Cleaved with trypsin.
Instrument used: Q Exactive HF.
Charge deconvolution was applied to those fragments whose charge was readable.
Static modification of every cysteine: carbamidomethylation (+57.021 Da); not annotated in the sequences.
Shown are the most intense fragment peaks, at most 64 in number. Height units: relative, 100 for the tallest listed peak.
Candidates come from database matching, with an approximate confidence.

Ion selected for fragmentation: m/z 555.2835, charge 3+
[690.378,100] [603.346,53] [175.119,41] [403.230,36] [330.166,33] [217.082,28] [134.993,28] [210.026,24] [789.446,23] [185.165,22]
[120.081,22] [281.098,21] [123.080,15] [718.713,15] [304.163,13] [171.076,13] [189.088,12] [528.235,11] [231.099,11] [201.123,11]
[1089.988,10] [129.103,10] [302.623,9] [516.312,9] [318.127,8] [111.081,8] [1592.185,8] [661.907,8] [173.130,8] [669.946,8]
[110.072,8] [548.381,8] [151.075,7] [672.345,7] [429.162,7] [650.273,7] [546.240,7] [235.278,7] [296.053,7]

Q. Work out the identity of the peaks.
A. 173.130 = internal SL-CO; 175.119 = y1+; 189.088 = a2+; 201.123 = internal SL; 217.082 = b2+; 231.099 = internal ET; 304.163 = y2+; 318.127 = internal SET; 330.166 = b3+; 403.230 = y3+; 516.312 = y4+; 603.346 = y5+; 690.378 = y6+; 789.446 = y7+

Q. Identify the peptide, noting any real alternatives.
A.
#1 TDLVSETEVSSLVER	very strong, 99%

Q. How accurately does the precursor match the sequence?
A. The computed m/z is 555.2843; the error is therefore -1.5 ppm.

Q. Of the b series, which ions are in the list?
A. b2 and b3.

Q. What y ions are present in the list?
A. y1, y2, y3, y4, y5, y6 and y7.